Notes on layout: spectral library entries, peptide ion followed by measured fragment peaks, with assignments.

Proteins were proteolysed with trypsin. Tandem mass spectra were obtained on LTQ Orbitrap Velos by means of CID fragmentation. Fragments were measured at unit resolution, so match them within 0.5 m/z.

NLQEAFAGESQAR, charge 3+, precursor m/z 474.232
187.1, 2 | 199.1, 20 | 200.1, 5 | 215.1, 1 |
227.1, 21 | 228.1, 5 | 246.1, 3 y2 | 260.2, 2 |
288.2, 2 | 315.1, 3 | 324.1, 2 | 350.7, 2 |
352.0, 2 | 359.6, 8 | 374.2, 3 y3 | 387.6, 5 |
399.2, 2 | 416.3, 3 b8²⁺ | 417.2, 2 | 430.3, 2 |
433.2, 2 y8²⁺ | 446.9, 4 | 455.3, 3 | 456.4, 6 |
457.4, 2 | 461.3, 10 y4 | 462.4, 7 | 464.5, 9 |
465.4, 4 | 480.8, 2 b9²⁺ | 524.2, 4 | 547.4, 2 |
556.1, 5 | 579.4, 5 | 586.4, 2 | 588.4, 13 b11²⁺ or y11-H2O²⁺ |
589.4, 2 | 590.3, 3 y5 | 597.4, 9 y11²⁺ | 623.9, 2 b12²⁺ |
629.3, 5 y6-H2O | 640.4, 2 | 644.0, 2 | 647.3, 9 y6 |
648.3, 4 y6+i | 649.7, 2 | 659.0, 2 | 662.4, 3 |
670.4, 2 | 686.3, 2 | 700.2, 2 | 702.5, 1 |
703.3, 10 b6 | 718.7, 7 | 719.4, 100 | 720.3, 47 |
721.3, 10 | 732.4, 3 | 733.4, 2 | 747.4, 3 |
757.3, 2 | 774.4, 3 b7 | 832.4, 6 | 833.5, 3
Certainty: 0.99

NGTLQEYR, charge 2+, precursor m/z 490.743
172.1, 1 | 175.1, 2 | 255.1, 4 b3-H2O | 273.1, 4 b3 |
304.2, 2 | 338.2, 9 y2 | 347.4, 1 | 351.1, 2 |
354.7, 1 | 368.2, 5 b4-H2O | 369.2, 2 | 375.3, 2 |
386.2, 1 | 396.3, 10 y6-H2O²⁺ | 402.1, 1 | 403.1, 1 |
405.1, 2 | 424.8, 2 | 426.1, 1 | 432.5, 3 |
433.7, 5 y7²⁺ | 451.4, 1 | 455.3, 1 | 458.5, 1 |
459.6, 4 | 460.4, 1 | 462.4, 1 | 464.4, 8 |
467.2, 11 y3 | 468.4, 3 y3+i | 472.6, 16 | 473.3, 32 |
474.3, 2 | 479.2, 2 | 481.7, 100 precursor-H2O²⁺ | 482.8, 1 |
497.2, 1 | 577.3, 1 | 578.3, 1 | 580.4, 2 |
595.3, 23 y4 | 596.3, 2 y4+i | 625.3, 3 b6-H2O | 626.3, 3 |
635.5, 1 | 643.4, 3 b6 | 693.4, 2 | 703.4, 1 |
708.4, 26 y5 | 709.4, 3 y5+i | 719.4, 1 | 737.4, 6 |
738.4, 3 | 789.4, 1 | 791.5, 1 | 806.3, 1 |
809.4, 5 y6 | 832.4, 2 | 833.5, 1 | 850.4, 7 |
851.5, 3 | 852.5, 1 | 866.5, 1 | 876.4, 3
Certainty: 0.99

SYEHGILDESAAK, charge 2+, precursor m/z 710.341
267.0, 8 | 360.2, 10 | 376.1, 8 y4 | 431.3, 7 |
459.3, 7 | 481.2, 8 | 505.2, 25 y5 | 506.2, 8 y5+i |
516.2, 16 | 517.2, 28 b4 | 520.9, 80 y10²⁺ | 522.2, 10 |
523.3, 29 | 524.2, 7 | 553.7, 7 | 567.6, 14 |
574.2, 14 b5 | 576.3, 28 | 585.4, 20 y11²⁺ | 620.3, 19 y6 |
628.2, 17 | 629.2, 15 | 631.4, 9 | 646.5, 9 |
658.3, 7 | 659.3, 8 a6 | 678.1, 10 | 683.6, 8 |
687.3, 28 b6 | 688.3, 10 b6+i | 691.5, 9 | 692.4, 27 |
693.3, 8 | 700.6, 16 | 701.4, 27 precursor-H2O²⁺ | 733.3, 42 y7 |
734.3, 13 y7+i | 760.4, 10 | 800.5, 12 b7 | 846.5, 21 y8 |
888.4, 14 | 889.4, 11 | 903.4, 100 y9 | 904.4, 33 y9+i |
915.4, 24 b8 | 916.4, 13 b8+i | 922.5, 24 | 923.6, 10 |
959.5, 34 | 960.5, 24 | 961.4, 12 | 965.7, 11 |
1040.5, 29 y10 | 1041.6, 10 y10+i | 1044.4, 11 b9 | 1058.5, 15 |
1059.5, 17 | 1060.5, 7 | 1106.6, 15 | 1107.5, 8 |
1158.7, 7 | 1169.6, 7 y11 | 1273.5, 18 b12 | 1274.6, 10 b12+i
Certainty: 0.99